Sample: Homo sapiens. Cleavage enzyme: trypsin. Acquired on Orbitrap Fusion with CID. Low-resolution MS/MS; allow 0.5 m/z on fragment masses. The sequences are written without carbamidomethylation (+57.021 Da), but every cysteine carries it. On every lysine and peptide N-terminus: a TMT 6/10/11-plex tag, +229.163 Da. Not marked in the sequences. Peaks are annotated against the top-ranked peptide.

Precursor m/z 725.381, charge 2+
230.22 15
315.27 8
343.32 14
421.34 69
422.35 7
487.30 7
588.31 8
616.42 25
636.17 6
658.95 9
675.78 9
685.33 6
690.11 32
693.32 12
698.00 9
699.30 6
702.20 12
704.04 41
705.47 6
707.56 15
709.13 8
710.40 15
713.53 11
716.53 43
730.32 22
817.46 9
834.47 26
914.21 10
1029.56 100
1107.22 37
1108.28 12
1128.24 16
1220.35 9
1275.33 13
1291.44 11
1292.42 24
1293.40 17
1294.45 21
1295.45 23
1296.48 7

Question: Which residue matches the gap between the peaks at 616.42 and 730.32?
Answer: Measured gap 113.90 versus residue mass 114.04: a match to asparagine (N).

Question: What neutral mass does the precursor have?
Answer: Subtract 1.00728 from the m/z and multiply the result by 2: 1448.747 Da.

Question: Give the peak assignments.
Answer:
y3 421.34
y7 834.47
y10 1107.22
b1 343.32
b3 487.30
b4 616.42
b5 730.32
b8 1029.56
y7-NH3 817.46
a1 315.27
a4 588.31
precursor-H2O 2+ 716.53
y3 isotope 422.35
y10 isotope 1108.28

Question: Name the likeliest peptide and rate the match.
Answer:
* IGSENPSDVFR (almost certain, 99%)

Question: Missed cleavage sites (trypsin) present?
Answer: None.